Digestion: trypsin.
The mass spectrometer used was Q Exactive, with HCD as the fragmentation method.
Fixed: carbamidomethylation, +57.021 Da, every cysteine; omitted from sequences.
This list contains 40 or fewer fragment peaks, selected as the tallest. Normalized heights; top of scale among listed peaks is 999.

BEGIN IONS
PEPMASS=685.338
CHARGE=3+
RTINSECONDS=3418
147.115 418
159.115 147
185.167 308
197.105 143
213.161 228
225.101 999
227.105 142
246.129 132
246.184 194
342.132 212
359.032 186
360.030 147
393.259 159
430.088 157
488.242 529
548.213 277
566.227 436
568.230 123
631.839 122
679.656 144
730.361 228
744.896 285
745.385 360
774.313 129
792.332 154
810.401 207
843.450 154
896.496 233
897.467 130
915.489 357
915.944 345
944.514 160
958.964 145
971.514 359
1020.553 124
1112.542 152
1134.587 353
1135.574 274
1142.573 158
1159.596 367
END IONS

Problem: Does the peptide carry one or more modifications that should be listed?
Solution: Negative.

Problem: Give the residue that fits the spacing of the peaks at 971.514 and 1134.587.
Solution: The peaks are 163.073 apart, matching tyrosine (Y) with residue mass 163.063.

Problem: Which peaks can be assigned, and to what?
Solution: y1 at 147.12, a2 at 197.11, b2 at 225.10, int(PE) at 227.11, y2 at 246.18, int(PED) at 342.13, y3 at 393.26, b5-H2O at 548.21, b5 at 566.23, int(PEDPE) at 568.23, y10^2 at 631.84, precursor-NH3^3 at 679.66, y12^2 at 744.90, b7-H2O at 774.31, b7 at 792.33, y16^2 at 958.96, y8 at 971.51, y9 at 1134.59

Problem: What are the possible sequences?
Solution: HSPEDPEKYSCFALFVK - 99%

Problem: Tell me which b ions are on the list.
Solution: b2, b5 and b7.

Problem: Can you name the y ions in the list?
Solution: y1, y2, y3, y8, y9, y10, y12 and y16.

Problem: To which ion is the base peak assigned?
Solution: That's b2 at m/z 225.101, in other words the first 2 residues (HS), charge 1+.

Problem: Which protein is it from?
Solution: DNA-dependent protein kinase catalytic subunit (PRKDC, P78527), residues 693 to 709.